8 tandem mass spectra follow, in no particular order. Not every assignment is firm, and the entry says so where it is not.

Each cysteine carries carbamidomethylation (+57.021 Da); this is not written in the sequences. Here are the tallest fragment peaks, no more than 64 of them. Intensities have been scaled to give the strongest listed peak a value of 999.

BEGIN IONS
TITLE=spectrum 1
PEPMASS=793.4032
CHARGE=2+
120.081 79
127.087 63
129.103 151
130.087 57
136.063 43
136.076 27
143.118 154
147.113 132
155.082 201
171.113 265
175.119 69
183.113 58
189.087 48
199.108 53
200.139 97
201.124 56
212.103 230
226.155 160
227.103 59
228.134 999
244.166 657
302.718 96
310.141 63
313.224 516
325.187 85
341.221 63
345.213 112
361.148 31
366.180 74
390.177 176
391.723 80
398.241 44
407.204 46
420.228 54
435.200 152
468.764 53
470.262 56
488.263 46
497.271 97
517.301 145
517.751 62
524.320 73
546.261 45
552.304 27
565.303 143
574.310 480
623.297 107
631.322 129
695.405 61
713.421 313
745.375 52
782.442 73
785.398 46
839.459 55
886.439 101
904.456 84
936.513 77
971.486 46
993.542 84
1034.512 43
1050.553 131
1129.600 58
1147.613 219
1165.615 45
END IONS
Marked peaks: 147.113 [y1 +K]; 244.166 [y2 +P]; 345.213 [y3 +T]; 517.301 [y5 +TA]; 713.421 [y7 +PV]; 517.751 [y10(2+) +PGS[Phospho]]; 546.261 [y11(2+) +G]; 623.297 [y13(2+) +PG]; 171.113 [b2 +LG]; 228.134 [b3 +G]; 341.221 [b4 +L]; 129.103 [y1-H2O]; 130.087 [y1-NH3]; 226.155 [y2-H2O]; 398.241 [y4-H2O]; 695.405 [y7-H2O]; 782.442 [y8-H3PO4]; 391.723 [y8-H3PO4(2+)]; 839.459 [y9-H3PO4]; 936.513 [y10-H3PO4]; 468.764 [y10-H3PO4(2+)]; 993.542 [y11-H3PO4]; 497.271 [y11-H3PO4(2+)]; 1050.553 [y12-H3PO4]; 1147.613 [y13-H3PO4]; 574.310 [y13-H3PO4(2+)]; 143.118 [a2]; 200.139 [a3]; 313.224 [a4]; 127.087 [internal-PG-CO]; 155.082 [internal-PG]; 183.113 [internal-VT-H2O]; 199.108 [internal-TP]; 201.124 [internal-VT]; 212.103 [internal-PGG]; 325.187 [internal-GGLP]; 366.180 [internal-PGGPG]; 470.262 [internal-PVTAT]
Ranked matches:
1. LGGLPGGPGS[Phospho]PVTATPK - near certain, 99%
Bond coverage: 10 of 16; Observed mass: 1584.792 Da

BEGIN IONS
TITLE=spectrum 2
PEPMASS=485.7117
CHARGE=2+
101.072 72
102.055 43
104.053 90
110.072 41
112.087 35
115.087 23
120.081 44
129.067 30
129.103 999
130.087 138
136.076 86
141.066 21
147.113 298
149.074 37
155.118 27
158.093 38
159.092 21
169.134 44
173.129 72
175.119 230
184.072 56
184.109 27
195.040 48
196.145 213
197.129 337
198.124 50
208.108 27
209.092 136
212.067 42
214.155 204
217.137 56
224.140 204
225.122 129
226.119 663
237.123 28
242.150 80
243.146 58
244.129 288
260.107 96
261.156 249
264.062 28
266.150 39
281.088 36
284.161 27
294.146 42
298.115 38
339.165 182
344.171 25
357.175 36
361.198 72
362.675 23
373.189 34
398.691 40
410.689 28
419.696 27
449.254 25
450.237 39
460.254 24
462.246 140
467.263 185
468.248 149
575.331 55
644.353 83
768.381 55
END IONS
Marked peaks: no ion series assigned
Ranked matches: no reliable match
Observed mass: 969.409 Da

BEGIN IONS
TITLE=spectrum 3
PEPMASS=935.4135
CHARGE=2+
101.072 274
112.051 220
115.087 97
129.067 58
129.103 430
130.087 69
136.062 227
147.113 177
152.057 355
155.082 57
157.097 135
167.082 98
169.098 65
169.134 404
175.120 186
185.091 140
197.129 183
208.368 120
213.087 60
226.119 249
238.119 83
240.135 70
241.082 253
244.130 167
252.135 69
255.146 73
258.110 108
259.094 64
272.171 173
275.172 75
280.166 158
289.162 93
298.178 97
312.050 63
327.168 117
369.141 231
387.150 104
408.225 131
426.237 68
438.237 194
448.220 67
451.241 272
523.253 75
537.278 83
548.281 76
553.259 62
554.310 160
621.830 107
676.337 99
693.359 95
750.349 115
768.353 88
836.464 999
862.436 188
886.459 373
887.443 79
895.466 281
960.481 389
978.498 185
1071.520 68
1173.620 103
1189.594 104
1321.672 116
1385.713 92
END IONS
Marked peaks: 147.113 [y1 +K]; 275.172 [y3 +GA]; 438.237 [y4 +Y]; 553.259 [y5 +D]; 768.353 [y7 +SQ]; 978.498 [y9 +PI]; 259.094 [b2 +EE]; 387.150 [b3 +Q]; 129.103 [y1-H2O]; 130.087 [y1-NH3]; 750.349 [y7-H2O]; 960.481 [y9-H2O]; 1189.594 [y11-H3PO4]; 1385.713 [y13-H3PO4]; 693.359 [y13-H3PO4(2+)]; 241.082 [b2-H2O]; 369.141 [b3-H2O]; 280.166 [internal-PIS-H2O]; 298.178 [internal-PIS]; 426.237 [internal-QPIS]; 101.072 [imm(Q)]
Ranked matches:
1. EEQPVT[Phospho]QPISQDYGAK - very likely, 85%
2. EEQPVTQPIS[Phospho]QDYGAK - long shot, 15%
Bond coverage: 8 of 15; Observed mass: 1868.812 Da

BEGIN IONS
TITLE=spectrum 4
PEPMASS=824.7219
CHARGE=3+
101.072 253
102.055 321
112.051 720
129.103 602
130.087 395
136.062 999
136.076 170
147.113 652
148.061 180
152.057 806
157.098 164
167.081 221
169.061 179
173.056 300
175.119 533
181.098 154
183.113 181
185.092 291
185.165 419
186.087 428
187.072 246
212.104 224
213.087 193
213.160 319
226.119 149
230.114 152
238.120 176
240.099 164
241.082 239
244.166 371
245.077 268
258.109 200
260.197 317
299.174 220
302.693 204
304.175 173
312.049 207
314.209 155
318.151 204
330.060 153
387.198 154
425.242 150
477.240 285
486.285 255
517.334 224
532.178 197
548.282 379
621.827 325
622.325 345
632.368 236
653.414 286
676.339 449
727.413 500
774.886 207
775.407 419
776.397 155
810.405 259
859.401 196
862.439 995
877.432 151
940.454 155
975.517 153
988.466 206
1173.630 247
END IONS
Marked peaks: no ion series assigned
Ranked matches: no peptide assigned
Observed mass: 2471.144 Da

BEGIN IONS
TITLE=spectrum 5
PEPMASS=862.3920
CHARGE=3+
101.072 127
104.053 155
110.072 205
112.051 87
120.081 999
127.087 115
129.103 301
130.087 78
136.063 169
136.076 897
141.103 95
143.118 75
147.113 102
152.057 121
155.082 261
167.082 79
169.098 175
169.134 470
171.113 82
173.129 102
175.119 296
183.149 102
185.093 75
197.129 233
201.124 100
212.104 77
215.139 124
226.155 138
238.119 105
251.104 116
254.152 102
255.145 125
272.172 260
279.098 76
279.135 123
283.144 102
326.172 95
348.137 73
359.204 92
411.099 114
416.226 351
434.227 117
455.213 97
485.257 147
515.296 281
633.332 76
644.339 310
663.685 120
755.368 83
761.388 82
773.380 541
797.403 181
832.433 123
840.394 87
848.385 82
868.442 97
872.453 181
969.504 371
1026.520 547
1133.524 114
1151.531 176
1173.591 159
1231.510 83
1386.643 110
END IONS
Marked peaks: 175.119 [y1 +R]; 272.172 [y2 +P]; 359.204 [y3 +S]; 416.226 [y4 +G]; 515.296 [y5 +V]; 644.339 [y6 +E]; 773.380 [y7 +E]; 872.453 [y8 +V]; 969.504 [y9 +P]; 485.257 [y9(2+)]; 1026.520 [y10 +G]; 1173.591 [y11 +F]; 255.145 [y2-NH3]; 755.368 [y7-H2O]; 1151.531 [b11-H3PO4]; 1231.510 [b11-H2O]; 215.139 [a2]; 127.087 [internal-GP-CO]; 143.118 [internal-AV-CO]; 155.082 [internal-GP]; 167.082 [internal-SP-H2O]; 169.134 [internal-PV-CO]; 171.113 [internal-AV]; 185.093 [internal-SP]; 197.129 [internal-PV]; 251.104 [internal-DY-CO]; 254.152 [internal-GPV]; 279.098 [internal-DY]; 326.172 [internal-PVE]; 455.213 [internal-PVEE]; 120.081 [imm(F)]; 136.076 [imm(Y)]
Ranked matches:
1. ELS[Phospho]PERGDAVDYFGPVEEVGSPR - near certain, 99%
Bond coverage: 11 of 22; Observed mass: 2584.154 Da

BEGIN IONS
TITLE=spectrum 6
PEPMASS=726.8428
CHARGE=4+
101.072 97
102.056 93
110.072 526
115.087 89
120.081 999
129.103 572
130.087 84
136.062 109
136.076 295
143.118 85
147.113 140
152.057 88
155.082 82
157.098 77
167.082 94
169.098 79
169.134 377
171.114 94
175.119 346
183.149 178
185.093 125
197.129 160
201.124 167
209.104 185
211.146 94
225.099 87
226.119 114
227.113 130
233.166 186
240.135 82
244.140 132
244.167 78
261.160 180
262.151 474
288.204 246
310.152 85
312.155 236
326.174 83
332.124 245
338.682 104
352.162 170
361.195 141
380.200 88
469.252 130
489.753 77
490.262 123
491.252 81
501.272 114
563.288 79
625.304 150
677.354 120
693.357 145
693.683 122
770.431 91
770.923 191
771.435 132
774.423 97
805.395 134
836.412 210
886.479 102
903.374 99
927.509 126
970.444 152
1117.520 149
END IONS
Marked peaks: no ion series assigned
Ranked matches: unassigned
Observed mass: 2903.342 Da

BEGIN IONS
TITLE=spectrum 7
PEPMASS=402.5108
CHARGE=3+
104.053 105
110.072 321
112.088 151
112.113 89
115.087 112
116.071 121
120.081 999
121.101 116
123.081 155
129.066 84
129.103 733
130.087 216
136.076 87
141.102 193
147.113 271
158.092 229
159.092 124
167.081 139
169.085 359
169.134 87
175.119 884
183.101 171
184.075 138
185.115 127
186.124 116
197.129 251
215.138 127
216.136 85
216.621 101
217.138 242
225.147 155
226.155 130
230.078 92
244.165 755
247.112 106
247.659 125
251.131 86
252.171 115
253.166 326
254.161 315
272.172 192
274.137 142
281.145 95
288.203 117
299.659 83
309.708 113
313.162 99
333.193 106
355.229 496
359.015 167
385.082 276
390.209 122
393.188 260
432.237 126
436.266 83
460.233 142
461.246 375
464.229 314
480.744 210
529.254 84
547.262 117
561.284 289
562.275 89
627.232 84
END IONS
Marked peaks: 175.119 [y1 +R]; 393.188 [y3 +SM]; 464.229 [y4 +A]; 561.284 [y5 +P]; 281.145 [y5(2+)]; 158.092 [y1-NH3]; 313.162 [b3-H3PO4]; 460.233 [b4-H3PO4]; 547.262 [b5-H3PO4]; 627.232 [b5-H2O]; 274.137 [b5-H3PO4(2+)]; 104.053 [imm(M)]; 112.088 [imm(R-NH3)]; 120.081 [imm(F)]
Ranked matches:
1. S[Phospho]RSFSPASMR - toss-up, 55%
2. SRS[Phospho]FSPASMR - long shot, 35%
3. SRSFS[Phospho]PASMR - long shot, 10%
Observed mass: 1204.511 Da

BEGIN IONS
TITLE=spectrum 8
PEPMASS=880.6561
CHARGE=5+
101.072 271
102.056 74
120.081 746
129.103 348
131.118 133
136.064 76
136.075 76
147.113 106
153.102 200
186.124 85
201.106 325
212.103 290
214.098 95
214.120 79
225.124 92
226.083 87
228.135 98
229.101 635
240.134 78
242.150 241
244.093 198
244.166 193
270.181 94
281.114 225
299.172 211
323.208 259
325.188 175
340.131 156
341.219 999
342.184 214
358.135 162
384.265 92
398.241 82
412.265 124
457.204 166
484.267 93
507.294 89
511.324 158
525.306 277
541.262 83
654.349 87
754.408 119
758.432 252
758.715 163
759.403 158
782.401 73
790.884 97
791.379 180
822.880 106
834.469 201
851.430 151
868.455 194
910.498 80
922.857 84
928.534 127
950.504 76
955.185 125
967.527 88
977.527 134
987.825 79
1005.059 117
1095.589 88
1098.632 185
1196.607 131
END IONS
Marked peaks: no ion series assigned
Ranked matches: unassigned
Observed mass: 4398.244 Da

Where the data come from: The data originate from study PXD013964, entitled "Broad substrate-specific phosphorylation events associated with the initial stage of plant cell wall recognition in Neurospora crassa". Sample species: Neurospora crassa. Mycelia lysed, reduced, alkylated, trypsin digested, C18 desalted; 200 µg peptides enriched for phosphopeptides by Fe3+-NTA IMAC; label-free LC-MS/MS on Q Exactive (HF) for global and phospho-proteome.